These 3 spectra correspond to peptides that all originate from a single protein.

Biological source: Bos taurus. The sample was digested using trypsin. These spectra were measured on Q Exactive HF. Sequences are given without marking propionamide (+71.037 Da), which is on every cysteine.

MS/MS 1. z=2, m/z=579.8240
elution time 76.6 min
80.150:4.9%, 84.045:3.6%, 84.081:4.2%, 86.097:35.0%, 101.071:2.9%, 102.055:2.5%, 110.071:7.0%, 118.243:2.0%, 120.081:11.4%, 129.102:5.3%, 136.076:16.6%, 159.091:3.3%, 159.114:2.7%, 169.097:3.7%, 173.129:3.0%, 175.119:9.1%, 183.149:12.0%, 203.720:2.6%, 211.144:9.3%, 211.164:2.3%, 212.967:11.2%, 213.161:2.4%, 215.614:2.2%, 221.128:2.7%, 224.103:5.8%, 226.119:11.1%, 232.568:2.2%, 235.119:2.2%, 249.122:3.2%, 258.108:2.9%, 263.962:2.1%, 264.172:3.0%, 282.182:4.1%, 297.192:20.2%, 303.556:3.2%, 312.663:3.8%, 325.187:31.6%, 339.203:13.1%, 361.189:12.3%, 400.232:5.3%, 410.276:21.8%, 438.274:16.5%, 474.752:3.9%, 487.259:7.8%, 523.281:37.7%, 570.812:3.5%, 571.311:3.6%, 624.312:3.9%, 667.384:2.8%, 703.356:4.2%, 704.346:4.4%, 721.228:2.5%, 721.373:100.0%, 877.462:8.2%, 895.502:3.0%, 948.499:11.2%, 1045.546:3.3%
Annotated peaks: 175.119 = y1, 400.232 = y3, 487.259 = y4, 624.312 = y5, 312.663 = y5 2+, 721.373 = y6, 361.189 = y6 2+, 877.462 = y8, 948.499 = y9, 474.752 = y9 2+, 1045.546 = y10, 523.281 = y10 2+, 211.144 = b2, 282.182 = b3, 339.203 = b4, 438.274 = b5, 703.356 = y6-H2O, 704.346 = y6-NH3, 264.172 = b3-H2O, 183.149 = a2, 410.276 = a5, 570.812 = prec-H2O 2+, 571.311 = prec-NH3 2+, 169.097 = int PA, 226.119 = int PQ, 235.119 = int PH, 325.187 = int PAGV, 84.045 = immonium Q-NH3, 86.097 = immonium L/I, 101.071 = immonium Q, 110.071 = immonium H
Match: LPAGVPHSPQR
Estimated confidence: high, 99%

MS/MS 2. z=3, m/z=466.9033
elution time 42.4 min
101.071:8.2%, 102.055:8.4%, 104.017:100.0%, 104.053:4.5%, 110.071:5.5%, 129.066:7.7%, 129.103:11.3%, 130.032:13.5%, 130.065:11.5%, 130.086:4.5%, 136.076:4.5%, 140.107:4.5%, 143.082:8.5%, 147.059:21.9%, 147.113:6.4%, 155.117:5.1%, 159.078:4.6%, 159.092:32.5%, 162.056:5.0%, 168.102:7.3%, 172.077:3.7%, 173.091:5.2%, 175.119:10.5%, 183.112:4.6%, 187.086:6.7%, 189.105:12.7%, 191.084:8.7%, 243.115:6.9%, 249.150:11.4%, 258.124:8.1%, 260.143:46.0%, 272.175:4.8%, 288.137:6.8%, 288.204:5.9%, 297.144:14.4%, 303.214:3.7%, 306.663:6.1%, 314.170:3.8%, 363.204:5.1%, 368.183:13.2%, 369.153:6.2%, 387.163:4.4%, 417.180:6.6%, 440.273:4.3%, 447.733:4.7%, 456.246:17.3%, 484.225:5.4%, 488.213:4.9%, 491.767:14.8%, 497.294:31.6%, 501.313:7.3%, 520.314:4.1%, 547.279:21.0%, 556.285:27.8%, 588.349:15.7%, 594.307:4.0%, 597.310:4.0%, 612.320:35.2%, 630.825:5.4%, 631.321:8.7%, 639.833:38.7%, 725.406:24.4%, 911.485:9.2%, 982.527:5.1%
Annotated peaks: 147.113 = y1, 303.214 = y2, 440.273 = y3, 497.294 = y4, 249.150 = y4 2+, 612.320 = y5, 306.663 = y5 2+, 725.406 = y6, 363.204 = y6 2+, 911.485 = y7, 456.246 = y7 2+, 982.527 = y8, 491.767 = y8 2+, 556.285 = y9 2+, 288.137 = b2, 417.180 = b3, 488.213 = b4, 129.103 = y1-H2O, 130.086 = y1-NH3, 594.307 = y5-H2O, 447.733 = y7-NH3 2+, 547.279 = y9-H2O 2+, 147.059 = a1, 260.143 = a2, 258.124 = int AW, 314.170 = int LEA, 369.153 = int EAW-H2O, 387.163 = int EAW, 102.055 = immonium E, 110.071 = immonium H, 159.092 = immonium W
Match: CLEAWLDGHRK
Estimated confidence: high, 99%

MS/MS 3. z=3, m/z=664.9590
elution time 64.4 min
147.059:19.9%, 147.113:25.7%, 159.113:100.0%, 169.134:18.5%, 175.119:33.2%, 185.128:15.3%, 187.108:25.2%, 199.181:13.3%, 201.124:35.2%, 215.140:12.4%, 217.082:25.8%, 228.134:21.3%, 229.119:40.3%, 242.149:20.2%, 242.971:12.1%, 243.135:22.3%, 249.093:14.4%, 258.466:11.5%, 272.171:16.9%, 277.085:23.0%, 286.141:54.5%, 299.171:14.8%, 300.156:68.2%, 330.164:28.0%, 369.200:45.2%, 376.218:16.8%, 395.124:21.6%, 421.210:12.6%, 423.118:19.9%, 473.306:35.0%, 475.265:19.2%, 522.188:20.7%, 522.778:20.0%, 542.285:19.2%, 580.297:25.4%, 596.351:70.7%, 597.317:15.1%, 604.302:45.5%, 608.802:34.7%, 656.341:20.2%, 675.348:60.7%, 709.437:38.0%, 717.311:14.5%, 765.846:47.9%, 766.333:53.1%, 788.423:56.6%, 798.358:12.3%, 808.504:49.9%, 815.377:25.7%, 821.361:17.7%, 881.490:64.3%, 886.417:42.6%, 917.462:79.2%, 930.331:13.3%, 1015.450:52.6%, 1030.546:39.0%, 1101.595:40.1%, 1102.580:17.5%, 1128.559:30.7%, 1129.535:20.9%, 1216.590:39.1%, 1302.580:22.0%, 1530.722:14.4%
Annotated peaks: 175.119 = y1, 369.200 = y3, 597.317 = y5, 815.377 = y6, 886.417 = y7, 1015.450 = y8, 1128.559 = y9, 1302.580 = y10, 717.311 = y11 2+, 765.846 = y12 2+, 187.108 = b2, 798.358 = y6-NH3, 821.361 = y13-H2O 2+, 159.113 = a2, 286.141 = int LDG
Match: SVM[Oxidation]EPMCLEAW[Dioxidation]LDGHR
Estimated confidence: fairly high, 90%

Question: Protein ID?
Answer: 3-hydroxyanthranilate 3,4-dioxygenase (HAAO, Q0VCA8).

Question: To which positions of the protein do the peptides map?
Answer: LPAGVPHSPQR (85-95), SVMEPMCLEAWLDGHR (176-191), CLEAWLDGHRK (182-192).

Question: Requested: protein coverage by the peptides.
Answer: 28 of 286 residues; coverage 10%.